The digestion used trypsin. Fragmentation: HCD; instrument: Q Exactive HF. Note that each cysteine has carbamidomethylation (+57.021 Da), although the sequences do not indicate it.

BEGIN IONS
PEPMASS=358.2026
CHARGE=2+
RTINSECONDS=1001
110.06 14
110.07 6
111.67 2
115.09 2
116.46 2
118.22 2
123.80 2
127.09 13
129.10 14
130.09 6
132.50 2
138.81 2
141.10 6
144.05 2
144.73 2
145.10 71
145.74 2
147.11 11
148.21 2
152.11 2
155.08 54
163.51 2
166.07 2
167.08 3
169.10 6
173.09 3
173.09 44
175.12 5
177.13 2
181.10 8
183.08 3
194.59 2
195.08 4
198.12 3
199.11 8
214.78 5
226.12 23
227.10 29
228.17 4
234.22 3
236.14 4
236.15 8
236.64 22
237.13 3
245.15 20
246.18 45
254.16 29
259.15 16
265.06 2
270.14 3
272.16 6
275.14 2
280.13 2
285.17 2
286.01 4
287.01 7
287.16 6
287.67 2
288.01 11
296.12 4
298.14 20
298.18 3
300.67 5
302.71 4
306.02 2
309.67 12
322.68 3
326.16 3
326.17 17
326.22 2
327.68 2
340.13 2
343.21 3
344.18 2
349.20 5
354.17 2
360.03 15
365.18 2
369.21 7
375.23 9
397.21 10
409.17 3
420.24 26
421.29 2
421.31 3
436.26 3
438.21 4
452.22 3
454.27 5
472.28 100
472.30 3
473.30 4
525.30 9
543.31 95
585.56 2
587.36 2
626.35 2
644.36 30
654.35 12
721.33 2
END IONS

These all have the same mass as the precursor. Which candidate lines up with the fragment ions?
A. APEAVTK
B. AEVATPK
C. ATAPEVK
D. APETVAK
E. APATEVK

Pick C, ATAPEVK.

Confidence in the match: 99%
Fragment assignments: 129.10 is y1-H2O | 130.09 is y1-NH3 | 141.10 is internal AP-CO | 145.10 is a2 | 147.11 is y1 | 155.08 is b2-H2O | 169.10 is internal AP | 173.09 is b2 | 199.11 is internal PE-CO | 226.12 is b3-H2O | 227.10 is internal PE | 228.17 is y2-H2O | 236.64 is y4^2+ | 246.18 is y2 | 270.14 is internal TAP | 272.16 is y5^2+ | 280.13 is internal APE-H2O | 298.14 is internal APE | 322.68 is y6^2+ | 326.17 is internal PEV | 349.20 is p-H2O^2+ | 375.23 is y3 | 397.21 is internal APEV | 452.22 is b5-H2O | 454.27 is y4-H2O | 472.28 is y4 | 525.30 is y5-H2O | 543.31 is y5 | 626.35 is y6-H2O | 644.36 is y6